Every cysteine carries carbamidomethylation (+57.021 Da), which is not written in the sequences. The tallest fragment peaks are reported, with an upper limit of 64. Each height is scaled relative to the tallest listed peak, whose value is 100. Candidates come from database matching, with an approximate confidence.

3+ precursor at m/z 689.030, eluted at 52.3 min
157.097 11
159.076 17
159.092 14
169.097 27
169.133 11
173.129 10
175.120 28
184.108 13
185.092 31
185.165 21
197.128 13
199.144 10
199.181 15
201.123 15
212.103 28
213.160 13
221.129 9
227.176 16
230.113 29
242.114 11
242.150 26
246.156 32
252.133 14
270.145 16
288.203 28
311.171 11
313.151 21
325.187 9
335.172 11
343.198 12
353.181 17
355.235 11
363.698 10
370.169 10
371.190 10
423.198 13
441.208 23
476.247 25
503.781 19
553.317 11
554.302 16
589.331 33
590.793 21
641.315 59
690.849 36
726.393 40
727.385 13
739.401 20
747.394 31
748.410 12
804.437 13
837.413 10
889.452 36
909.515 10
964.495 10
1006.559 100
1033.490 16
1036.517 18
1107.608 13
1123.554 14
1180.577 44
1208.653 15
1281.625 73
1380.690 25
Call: AGTTGAILVTGSFYHLTEAR [99%]
PTMs: none | Formula: C92H145N25O29 | Bond coverage: 13 of 19 | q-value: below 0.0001 | Protein match: tetrahydrofolate synthase (folC, Q0RPH0) | Position in protein: 406-425 | Protein's organism: Frankia alni | Order not fixed by the main ion series: A1-T3, T4-I7, T17-E18
Fragment assignments: 175.120 y_1, 246.156 y_2, 476.247 y_4, 589.331 y_5, 726.393 y_6, 363.698 y_6^2, 889.452 y_7, 1036.517 y_8, 1123.554 y_9, 1180.577 y_10, 590.793 y_10^2, 1281.625 y_11, 641.315 y_11^2, 1380.690 y_12, 690.849 y_12^2, 747.394 y_13^2, 230.113 b_3, 212.103 b_3-18, 313.151 b_4-18, 370.169 b_5-18, 441.208 b_6-18, 159.076 int GT, 173.129 int VT-28, 185.165 int LV-28, 199.181 int IL-28, 201.123 int VT, 213.160 int LV, 227.176 int IL, 242.150 int GAI, 343.198 int TGAI, 355.235 int GAIL

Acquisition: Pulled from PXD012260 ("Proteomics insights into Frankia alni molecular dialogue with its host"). Species of origin: Frankia alni ACN14a. Experimental condition: strain: ACN14a. Protease for the digest: trypsin. For these measurements the instrument was Q Exactive.